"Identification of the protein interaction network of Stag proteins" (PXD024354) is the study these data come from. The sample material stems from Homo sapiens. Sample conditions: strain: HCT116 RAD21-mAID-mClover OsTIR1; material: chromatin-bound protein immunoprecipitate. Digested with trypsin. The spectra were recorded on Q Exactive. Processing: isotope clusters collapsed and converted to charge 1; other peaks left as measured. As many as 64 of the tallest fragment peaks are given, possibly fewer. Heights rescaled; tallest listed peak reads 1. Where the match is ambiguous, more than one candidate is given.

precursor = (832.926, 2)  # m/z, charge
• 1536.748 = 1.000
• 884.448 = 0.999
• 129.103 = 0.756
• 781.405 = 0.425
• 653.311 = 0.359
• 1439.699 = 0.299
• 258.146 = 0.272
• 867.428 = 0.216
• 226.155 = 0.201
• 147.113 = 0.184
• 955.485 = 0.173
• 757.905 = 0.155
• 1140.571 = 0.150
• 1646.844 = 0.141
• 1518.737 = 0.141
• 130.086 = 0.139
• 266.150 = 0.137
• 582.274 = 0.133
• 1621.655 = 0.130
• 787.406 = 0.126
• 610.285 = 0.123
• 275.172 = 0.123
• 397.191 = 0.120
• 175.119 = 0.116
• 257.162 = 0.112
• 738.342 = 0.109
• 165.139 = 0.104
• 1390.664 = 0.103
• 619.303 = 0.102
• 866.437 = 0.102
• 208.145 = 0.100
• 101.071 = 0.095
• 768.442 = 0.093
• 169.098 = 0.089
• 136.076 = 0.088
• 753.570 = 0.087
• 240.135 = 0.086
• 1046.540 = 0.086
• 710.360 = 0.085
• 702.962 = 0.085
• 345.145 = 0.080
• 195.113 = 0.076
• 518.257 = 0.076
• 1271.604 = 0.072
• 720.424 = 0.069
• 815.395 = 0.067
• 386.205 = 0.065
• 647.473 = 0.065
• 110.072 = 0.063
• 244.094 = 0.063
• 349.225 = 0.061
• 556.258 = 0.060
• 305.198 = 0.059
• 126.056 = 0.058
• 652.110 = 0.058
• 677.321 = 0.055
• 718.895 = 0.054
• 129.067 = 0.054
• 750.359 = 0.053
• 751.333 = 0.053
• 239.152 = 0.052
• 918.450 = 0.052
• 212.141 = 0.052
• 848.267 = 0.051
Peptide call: KPPAMGQAPPATNEQK, probability 99%
Modified residues: none
Chemical formula: C71H117N21O23S
Bond coverage: 10 of 15
Organism: Homo sapiens
Stretches of unproven order: P3-A4, G6-Q7, P9-A11, N13-E14
Ions assigned: [(147.113, "y1"), (275.172, "y2"), (518.257, "y4"), (619.303, "y5"), (884.448, "y8"), (955.485, "y9"), (1140.571, "y11"), (1271.604, "y12"), (1439.699, "y14"), (1536.748, "y15"), (226.155, "b2"), (710.360, "b7"), (781.405, "b8"), (1046.540, "b11"), (1390.664, "b14"), (1518.737, "b15"), (129.103, "y1-H2O"), (130.086, "y1-NH3"), (257.162, "y2-H2O"), (258.146, "y2-NH3"), (386.205, "y3-H2O"), (866.437, "y8-H2O"), (867.428, "y8-NH3"), (208.145, "b2-H2O"), (305.198, "b3-H2O"), (169.098, "int PA"), (195.113, "int PP"), (244.094, "int NE"), (266.150, "int PPA"), (397.191, "int PPAM"), (556.258, "int PAMGQA"), (582.274, "int PPAMGQ"), (610.285, "int PPATNE"), (101.071, "immonium Q")]